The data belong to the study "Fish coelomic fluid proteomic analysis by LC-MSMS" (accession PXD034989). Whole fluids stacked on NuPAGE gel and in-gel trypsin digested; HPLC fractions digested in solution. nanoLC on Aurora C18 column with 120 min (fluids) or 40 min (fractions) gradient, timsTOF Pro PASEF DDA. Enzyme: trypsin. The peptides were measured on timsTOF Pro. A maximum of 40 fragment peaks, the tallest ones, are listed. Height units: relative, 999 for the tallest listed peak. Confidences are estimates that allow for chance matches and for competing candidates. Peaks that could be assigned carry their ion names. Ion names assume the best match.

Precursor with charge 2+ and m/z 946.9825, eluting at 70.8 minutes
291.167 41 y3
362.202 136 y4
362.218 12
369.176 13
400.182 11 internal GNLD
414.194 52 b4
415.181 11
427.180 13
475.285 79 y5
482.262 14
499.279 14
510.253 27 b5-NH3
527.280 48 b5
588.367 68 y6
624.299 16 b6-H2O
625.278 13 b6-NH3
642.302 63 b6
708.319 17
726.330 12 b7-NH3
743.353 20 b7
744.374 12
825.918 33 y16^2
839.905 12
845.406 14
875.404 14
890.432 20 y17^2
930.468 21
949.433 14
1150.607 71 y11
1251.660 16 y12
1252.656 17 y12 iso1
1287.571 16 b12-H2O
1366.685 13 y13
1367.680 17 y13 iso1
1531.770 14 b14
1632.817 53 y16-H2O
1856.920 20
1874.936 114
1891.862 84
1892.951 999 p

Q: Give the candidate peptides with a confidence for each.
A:
1) LEGNLDTGDNYLLIASGK, probability 99%